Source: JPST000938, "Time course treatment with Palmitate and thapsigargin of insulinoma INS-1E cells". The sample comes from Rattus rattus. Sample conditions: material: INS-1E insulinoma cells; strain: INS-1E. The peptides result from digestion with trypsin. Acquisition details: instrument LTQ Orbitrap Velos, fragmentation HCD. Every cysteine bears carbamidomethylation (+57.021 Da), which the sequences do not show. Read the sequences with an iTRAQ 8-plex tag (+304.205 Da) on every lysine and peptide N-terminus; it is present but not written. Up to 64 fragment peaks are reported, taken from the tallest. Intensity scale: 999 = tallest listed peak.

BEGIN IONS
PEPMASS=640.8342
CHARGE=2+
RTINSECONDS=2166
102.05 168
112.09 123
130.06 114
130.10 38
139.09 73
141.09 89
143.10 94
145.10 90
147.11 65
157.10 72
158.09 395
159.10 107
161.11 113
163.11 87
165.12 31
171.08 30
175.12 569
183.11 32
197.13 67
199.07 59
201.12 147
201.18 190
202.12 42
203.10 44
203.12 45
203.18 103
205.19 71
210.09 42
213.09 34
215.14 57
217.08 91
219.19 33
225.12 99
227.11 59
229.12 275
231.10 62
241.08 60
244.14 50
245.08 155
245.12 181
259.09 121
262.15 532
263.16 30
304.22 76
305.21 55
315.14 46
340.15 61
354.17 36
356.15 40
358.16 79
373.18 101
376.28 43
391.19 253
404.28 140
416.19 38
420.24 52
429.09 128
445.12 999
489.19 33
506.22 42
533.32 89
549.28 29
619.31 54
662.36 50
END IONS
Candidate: VEELDESR
Match probability: 99%
Not ruled out: none
PTMs: only the fixed ones; Formula: C46[13C]7H89N14[15N]O21; Calculated monoisotopic mass: 1279.6563 Da; Error: -1.9 ppm; Matched intensity: 41%; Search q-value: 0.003; Precursor neutral mass: 1279.654 Da
Ions assigned:
* 175.12 = y1 +R
* 262.15 = y2 +S
* 391.19 = y3 +E
* 506.22 = y4 +D
* 619.31 = y5 +L
* 404.28 = b1 +V
* 533.32 = b2 +E
* 662.36 = b3 +E
* 158.09 = y1-NH3
* 244.14 = y2-H2O
* 245.12 = y2-NH3
* 373.18 = y3-H2O
* 489.19 = y4-NH3
* 376.28 = a1
* 340.15 = int. ELD-H2O
* 358.16 = int. ELD
* 102.05 = imm E
* 112.09 = imm R-NH3
* 305.21 = cleaved tag
* 263.16 = y2 13C